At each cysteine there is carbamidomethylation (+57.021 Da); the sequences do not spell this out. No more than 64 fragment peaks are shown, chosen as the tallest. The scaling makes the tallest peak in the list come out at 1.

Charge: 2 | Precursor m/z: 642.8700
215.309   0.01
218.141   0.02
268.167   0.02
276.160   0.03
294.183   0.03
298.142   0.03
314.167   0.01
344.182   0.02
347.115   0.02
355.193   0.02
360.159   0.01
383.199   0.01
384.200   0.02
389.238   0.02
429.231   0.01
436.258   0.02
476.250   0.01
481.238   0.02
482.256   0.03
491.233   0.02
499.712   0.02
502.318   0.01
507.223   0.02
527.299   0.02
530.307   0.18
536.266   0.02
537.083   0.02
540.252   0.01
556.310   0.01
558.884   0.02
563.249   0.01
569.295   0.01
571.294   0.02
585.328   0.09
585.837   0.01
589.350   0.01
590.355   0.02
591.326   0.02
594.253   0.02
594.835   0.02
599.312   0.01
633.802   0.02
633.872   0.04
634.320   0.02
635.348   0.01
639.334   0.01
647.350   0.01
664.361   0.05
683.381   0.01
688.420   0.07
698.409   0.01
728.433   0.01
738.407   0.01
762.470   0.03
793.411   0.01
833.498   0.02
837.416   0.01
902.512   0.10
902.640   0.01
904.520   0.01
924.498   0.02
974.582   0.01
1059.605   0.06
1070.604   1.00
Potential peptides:
#1 LTPADVVSILEK (confidence 99%)
Modified residues: none
Chemical formula: C58H101N13O19
Theoretical neutral mass: 1283.7337 Da
Intensity explained: 53%
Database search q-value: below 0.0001
Order taken from the database: L1-T2, P3-A4, D5-V6, L10-K12
Labelled peaks:
215.309   0.01 unassigned
218.141   0.02 unassigned
268.167   0.02 unassigned
276.160   0.03 unassigned
294.183   0.03 b(3)-H2O+
298.142   0.03 unassigned
314.167   0.01 internal-DVV
344.182   0.02 unassigned
347.115   0.02 unassigned
355.193   0.02 unassigned
360.159   0.01 unassigned
383.199   0.01 unassigned
384.200   0.02 unassigned
389.238   0.02 y(3)+
429.231   0.01 unassigned
436.258   0.02 unassigned
476.250   0.01 unassigned
481.238   0.02 unassigned
482.256   0.03 internal-PADVV
491.233   0.02 unassigned
499.712   0.02 unassigned
502.318   0.01 y(4)+
507.223   0.02 unassigned
527.299   0.02 y(10)-NH3++
530.307   0.18 unassigned
536.266   0.02 unassigned
537.083   0.02 unassigned
540.252   0.01 unassigned
556.310   0.01 unassigned
558.884   0.02 unassigned
563.249   0.01 unassigned
569.295   0.01 unassigned
571.294   0.02 unassigned
585.328   0.09 unassigned
585.837   0.01 unassigned
589.350   0.01 y(5)+
590.355   0.02 unassigned
591.326   0.02 unassigned
594.253   0.02 unassigned
594.835   0.02 unassigned
599.312   0.01 unassigned
633.802   0.02 unassigned
633.872   0.04 p-H2O++
634.320   0.02 unassigned
635.348   0.01 unassigned
639.334   0.01 unassigned
647.350   0.01 unassigned
664.361   0.05 unassigned
683.381   0.01 unassigned
688.420   0.07 y(6)+
698.409   0.01 unassigned
728.433   0.01 unassigned
738.407   0.01 unassigned
762.470   0.03 unassigned
793.411   0.01 unassigned
833.498   0.02 unassigned
837.416   0.01 unassigned
902.512   0.10 y(8)+
902.640   0.01 unassigned
904.520   0.01 unassigned
924.498   0.02 unassigned
974.582   0.01 unassigned
1059.605   0.06 unassigned
1070.604   1.00 y(10)+

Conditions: The sample material stems from Akkermansia muciniphila ATCC BAA-835. The peptides result from digestion with trypsin. Note that the instrument was timsTOF Pro.